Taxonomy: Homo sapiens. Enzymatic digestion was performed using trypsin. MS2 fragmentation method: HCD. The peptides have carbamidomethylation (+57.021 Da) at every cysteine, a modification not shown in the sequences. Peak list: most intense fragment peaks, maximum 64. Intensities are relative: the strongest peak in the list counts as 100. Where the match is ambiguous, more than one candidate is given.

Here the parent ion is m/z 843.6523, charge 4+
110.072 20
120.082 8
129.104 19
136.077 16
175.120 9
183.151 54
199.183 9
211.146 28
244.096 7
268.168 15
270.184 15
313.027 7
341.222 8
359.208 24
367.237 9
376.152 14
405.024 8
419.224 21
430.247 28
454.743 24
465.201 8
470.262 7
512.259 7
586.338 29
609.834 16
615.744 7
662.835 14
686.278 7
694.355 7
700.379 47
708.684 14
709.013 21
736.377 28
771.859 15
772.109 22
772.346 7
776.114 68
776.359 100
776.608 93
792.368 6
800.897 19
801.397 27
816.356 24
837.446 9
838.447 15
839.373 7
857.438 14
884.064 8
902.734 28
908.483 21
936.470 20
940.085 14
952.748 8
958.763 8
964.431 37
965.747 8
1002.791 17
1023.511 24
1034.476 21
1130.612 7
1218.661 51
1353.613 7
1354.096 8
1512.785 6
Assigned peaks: Imm-H at 110.072, Imm-F at 120.082, Imm-Y at 136.077, y1 at 175.120, internal VAP at 268.168, y3 at 359.208, y8(2+) at 419.224, y4 at 430.247, y9(2+) at 454.743, internal EFTS at 465.201, y10(2+) at 512.259, y6 at 586.338, y13(2+) at 662.835, y7 at 700.379, y20(3+) at 708.684, y20(3+) M+1 at 709.013, y14(2+) at 736.377, y15(2+) at 800.897, y15(2+) M+1 at 801.397, y8 at 837.446, y16(2+) at 857.438, y9 at 908.483, y18(2+) at 936.470, y10 at 1023.511
Peptide call: (ac)-EYKEDPKRCHDGTIEFTSIDAHNGVAPSR
Assignment confidence: 98%
Chemical formula: C143H219N43O50S
Monoisotopic mass: 3370.5637 Da
Mass error: +4.9 ppm
Cleavages seen: 14 of 28
Protein: Serine/threonine-protein kinase VRK1 (VRK1, Q99986)
Species: Homo sapiens
Residues the ladder does not order: E1-C9, H10-D11, G12-T13, T17-I19, G24-V25, P27-S28